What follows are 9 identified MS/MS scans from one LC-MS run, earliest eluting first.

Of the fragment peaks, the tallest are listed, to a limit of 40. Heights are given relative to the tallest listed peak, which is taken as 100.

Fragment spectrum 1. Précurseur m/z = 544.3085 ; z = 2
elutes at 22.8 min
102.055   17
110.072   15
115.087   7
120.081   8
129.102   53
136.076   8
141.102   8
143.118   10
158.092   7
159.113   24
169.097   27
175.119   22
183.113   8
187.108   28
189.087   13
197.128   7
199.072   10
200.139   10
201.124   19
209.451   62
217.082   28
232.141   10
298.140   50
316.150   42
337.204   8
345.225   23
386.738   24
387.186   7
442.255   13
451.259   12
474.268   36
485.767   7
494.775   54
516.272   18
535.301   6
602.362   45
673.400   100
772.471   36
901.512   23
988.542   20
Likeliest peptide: VSEVAKELGR, 99%
Molecular formula: C46H82N14O16
Explained peaks: 102.055 = Imm-E; 158.092 = y1-NH3; 159.113 = a2; 169.097 = b2-H2O; 175.119 = y1; 187.108 = b2; 189.087 = internal SE-CO; 199.072 = internal SE-H2O; 200.139 = internal AK; 217.082 = internal SE; 232.141 = y2; 298.140 = b3-H2O; 316.150 = b3; 337.204 = y6²⁺; 345.225 = y3; 386.738 = y7²⁺; 387.186 = internal SEVA; 442.255 = y8-H2O²⁺; 451.259 = y8²⁺; 474.268 = y4; 485.767 = y9-H2O²⁺; 494.775 = y9²⁺; 535.301 = prec-H2O²⁺; 602.362 = y5; 673.400 = y6; 772.471 = y7; 901.512 = y8; 988.542 = y9

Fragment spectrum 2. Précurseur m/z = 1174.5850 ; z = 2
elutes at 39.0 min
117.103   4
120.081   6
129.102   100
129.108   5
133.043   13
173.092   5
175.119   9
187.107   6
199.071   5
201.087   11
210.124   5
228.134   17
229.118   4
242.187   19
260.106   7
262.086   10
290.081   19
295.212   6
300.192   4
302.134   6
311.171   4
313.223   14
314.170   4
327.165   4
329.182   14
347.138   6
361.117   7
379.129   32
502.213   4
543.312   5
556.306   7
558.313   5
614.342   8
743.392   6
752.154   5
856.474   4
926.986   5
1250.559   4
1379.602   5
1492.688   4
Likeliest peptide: LKATEAELIEERDTALSVC(+57.02)EA, 90%
Molecular formula: C98H166N26O38S
Explained peaks: 133.043 = Imm-C(cam); 201.087 = y2-H2O; 242.187 = b2; 295.212 = b3-H2O; 300.192 = internal LSV; 302.134 = internal ATE; 313.223 = b3; 314.170 = internal AEL; 347.138 = internal SVC(+57.02); 361.117 = y3-H2O; 379.129 = y3; 543.312 = b5; 614.342 = b6; 743.392 = b7; 856.474 = b8; 926.986 = b17-H2O²⁺; 1250.559 = y11; 1379.602 = y12; 1492.688 = y13

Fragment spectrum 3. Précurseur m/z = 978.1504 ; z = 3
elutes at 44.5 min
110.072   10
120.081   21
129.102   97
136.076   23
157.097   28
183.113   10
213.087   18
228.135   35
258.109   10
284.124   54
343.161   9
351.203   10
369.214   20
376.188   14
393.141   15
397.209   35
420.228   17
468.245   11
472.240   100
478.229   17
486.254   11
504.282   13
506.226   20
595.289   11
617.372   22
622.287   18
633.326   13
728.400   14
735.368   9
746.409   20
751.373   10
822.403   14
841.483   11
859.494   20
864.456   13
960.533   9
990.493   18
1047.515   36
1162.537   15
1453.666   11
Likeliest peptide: GVAADLSHISTKAEVSGFDGPASLSDC(+57.02)LK, 90%
Molecular formula: C125H202N34O45S
Explained peaks: 110.072 = Imm-H; 120.081 = Imm-F; 129.102 = a2; 157.097 = b2; 228.135 = b3; 258.109 = internal AAD; 369.214 = internal PASL; 376.188 = b8²⁺; 420.228 = y3; 622.287 = y5; 735.368 = y6; 751.373 = b8; 822.403 = y7; 864.456 = b9; 990.493 = y9; 1047.515 = y10; 1162.537 = y11; 1453.666 = y14

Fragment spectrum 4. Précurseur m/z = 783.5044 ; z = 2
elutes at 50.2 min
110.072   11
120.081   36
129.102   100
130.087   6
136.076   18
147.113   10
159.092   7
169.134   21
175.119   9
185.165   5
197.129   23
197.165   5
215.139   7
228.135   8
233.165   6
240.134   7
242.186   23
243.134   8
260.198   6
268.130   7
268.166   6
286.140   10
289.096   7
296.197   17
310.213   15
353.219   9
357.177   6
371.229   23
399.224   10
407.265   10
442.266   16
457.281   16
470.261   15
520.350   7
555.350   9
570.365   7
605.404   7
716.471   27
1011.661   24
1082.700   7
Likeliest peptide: LKELAPVVPVIFIK, 99%
Molecular formula: C78H132N16O17
Explained peaks: 120.081 = Imm-F; 129.102 = y1-H2O; 130.087 = y1-NH3; 147.113 = y1; 242.186 = b2; 260.198 = y2; 268.166 = internal APV; 296.197 = internal PVV; 310.213 = internal PVI; 353.219 = b3-H2O; 371.229 = b3; 407.265 = y3; 442.266 = internal KELA; 457.281 = internal PVIF; 520.350 = y4; 555.350 = b5; 570.365 = internal PVIFI; 605.404 = internal PVVPVI; 716.471 = y6; 1011.661 = y9; 1082.700 = y10

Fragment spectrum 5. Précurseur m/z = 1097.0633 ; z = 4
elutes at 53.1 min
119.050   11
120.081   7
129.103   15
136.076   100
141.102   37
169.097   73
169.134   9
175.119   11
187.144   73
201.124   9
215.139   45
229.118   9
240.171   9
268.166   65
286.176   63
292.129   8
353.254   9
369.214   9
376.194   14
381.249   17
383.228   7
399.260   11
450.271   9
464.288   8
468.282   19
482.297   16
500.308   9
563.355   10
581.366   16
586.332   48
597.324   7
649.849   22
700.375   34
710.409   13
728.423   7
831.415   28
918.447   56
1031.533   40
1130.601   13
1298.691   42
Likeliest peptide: TIALTVEPC(+57.02)IKEQGC(+57.02)DLEAKPVSVVEGYPAVLSMNPLSNR, 90%
Molecular formula: C190H314N50O62S3
Explained peaks: 136.076 = Imm-Y; 141.102 = internal PA-CO; 169.097 = internal PA; 175.119 = y1; 187.144 = a2; 201.124 = internal TV; 215.139 = b2; 229.118 = internal VE; 268.166 = b3-H2O; 286.176 = b3; 376.194 = y3; 381.249 = b4-H2O; 383.228 = internal PVSV; 399.260 = b4; 468.282 = internal PAVLS; 482.297 = b5-H2O; 500.308 = b5; 581.366 = b6-H2O; 586.332 = y5; 649.849 = y12²⁺; 700.375 = y6; 710.409 = b7-H2O; 728.423 = b7; 831.415 = y7; 918.447 = y8; 1031.533 = y9; 1130.601 = y10; 1298.691 = y12

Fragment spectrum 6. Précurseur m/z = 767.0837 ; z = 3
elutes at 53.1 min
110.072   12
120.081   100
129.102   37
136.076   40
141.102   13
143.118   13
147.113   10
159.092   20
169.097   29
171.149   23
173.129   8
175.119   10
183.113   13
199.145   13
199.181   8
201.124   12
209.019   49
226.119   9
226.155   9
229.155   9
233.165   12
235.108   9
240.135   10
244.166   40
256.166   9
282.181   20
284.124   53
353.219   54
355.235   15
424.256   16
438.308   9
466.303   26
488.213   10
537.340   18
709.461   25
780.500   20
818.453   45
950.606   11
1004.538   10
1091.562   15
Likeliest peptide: VVGYADAATAPADFGIAPALAIPK, 90%
Molecular formula: C107H167N25O31
Explained peaks: 120.081 = Imm-F; 129.102 = y1-H2O; 136.076 = Imm-Y; 147.113 = y1; 171.149 = a2; 199.145 = b2; 226.155 = y2-H2O; 240.135 = internal APA; 244.166 = y2; 256.166 = b3; 282.181 = internal IAP; 284.124 = internal PAD; 353.219 = internal IAPA; 355.235 = y7²⁺; 466.303 = internal PALAI; 488.213 = internal PADFG; 709.461 = y7; 780.500 = y8; 950.606 = y10

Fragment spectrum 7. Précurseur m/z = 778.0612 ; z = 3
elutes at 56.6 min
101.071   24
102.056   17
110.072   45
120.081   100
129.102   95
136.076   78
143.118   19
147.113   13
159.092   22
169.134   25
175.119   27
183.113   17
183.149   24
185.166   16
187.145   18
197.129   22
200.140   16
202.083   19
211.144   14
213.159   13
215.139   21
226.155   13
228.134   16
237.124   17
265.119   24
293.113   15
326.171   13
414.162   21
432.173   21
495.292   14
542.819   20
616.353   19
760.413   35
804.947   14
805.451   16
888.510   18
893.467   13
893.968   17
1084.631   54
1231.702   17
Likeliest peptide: (+42.01)-SSNTYELTYFPVKGLGNMIR, 90%
Molecular formula: C105H162N26O32S
Explained peaks: 102.056 = a1; 120.081 = Imm-F; 136.076 = Imm-Y; 169.134 = internal PV-CO; 175.119 = y1; 187.145 = internal LT-CO; 197.129 = internal PV; 202.083 = internal SN; 215.139 = internal LT; 228.134 = internal GLG; 237.124 = internal TY-CO; 265.119 = internal TY; 293.113 = internal YE; 414.162 = b4-H2O; 432.173 = b4; 542.819 = y10²⁺; 616.353 = y11²⁺; 760.413 = y7; 804.947 = y14²⁺; 805.451 = y14²⁺ M+1; 888.510 = y8; 1084.631 = y10; 1231.702 = y11

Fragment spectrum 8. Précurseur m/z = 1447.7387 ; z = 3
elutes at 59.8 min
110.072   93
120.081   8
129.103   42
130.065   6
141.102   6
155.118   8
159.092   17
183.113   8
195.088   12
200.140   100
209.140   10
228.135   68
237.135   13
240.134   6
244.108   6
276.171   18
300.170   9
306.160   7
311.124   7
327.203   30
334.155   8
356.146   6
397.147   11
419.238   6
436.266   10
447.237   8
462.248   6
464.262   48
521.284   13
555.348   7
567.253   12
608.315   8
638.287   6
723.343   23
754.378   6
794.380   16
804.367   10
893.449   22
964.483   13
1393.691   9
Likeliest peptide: NIVHGSDAVASAQKEIALWFKPEELVDYKLANHGWIYE, 90%
Molecular formula: C201H298N50O58
Explained peaks: 110.072 = Imm-H; 120.081 = Imm-F; 159.092 = Imm-W; 195.088 = internal HG; 200.140 = a2; 209.140 = internal VH-CO; 228.135 = b2; 237.135 = internal VH; 244.108 = internal GW; 276.171 = internal FK; 300.170 = internal LW; 306.160 = internal WF-CO; 311.124 = y2; 327.203 = b3; 334.155 = internal WF; 356.146 = internal PEE; 397.147 = internal HGSD; 436.266 = a4; 447.237 = b4-NH3; 462.248 = internal WFK; 464.262 = b4; 521.284 = b5; 608.315 = b6; 723.343 = b7; 754.378 = b15²⁺; 794.380 = b8; 804.367 = y6; 893.449 = b9; 964.483 = b10; 1393.691 = y11

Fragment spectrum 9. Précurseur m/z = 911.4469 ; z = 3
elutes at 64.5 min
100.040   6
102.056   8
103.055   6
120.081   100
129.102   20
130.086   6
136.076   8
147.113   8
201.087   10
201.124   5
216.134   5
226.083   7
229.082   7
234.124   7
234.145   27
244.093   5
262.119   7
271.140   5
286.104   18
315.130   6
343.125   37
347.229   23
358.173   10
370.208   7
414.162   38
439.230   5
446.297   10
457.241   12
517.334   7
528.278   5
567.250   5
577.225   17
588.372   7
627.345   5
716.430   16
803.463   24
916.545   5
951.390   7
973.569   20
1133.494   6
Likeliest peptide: (+42.01)-GEGGAYMKDLSFAENFGLSGAAAVISK, 99%
Molecular formula: C121H186N30O40S | Protein: ADP/ATP translocase (BOX15_Mlig015634g1, A0A267FYQ0) | Residues: 2-28
Explained peaks: 100.040 = b1; 102.056 = Imm-E; 120.081 = Imm-F; 129.102 = y1-H2O; 130.086 = y1-NH3; 136.076 = Imm-Y; 147.113 = y1; 201.087 = a2; 201.124 = internal LS; 216.134 = y2-H2O; 226.083 = internal EN-H2O; 229.082 = b2; 234.124 = internal NF-CO; 234.145 = y2; 244.093 = internal EN; 262.119 = internal NF; 271.140 = internal GAAA; 286.104 = b3; 315.130 = a4; 343.125 = b4; 347.229 = y3; 414.162 = b5; 446.297 = y4; 517.334 = y5; 567.250 = b11-H2O²⁺; 577.225 = b6; 588.372 = y6; 716.430 = y8; 803.463 = y9; 916.545 = y10; 951.390 = b9; 973.569 = y11; 1133.494 = b11-H2O

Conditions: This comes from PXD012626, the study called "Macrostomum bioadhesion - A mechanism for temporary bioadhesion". Origin (species): Macrostomum lignano. Recorded for this sample: strain: DV1. The peptides come from proteins digested with trypsin. These are HCD spectra acquired on Q Exactive.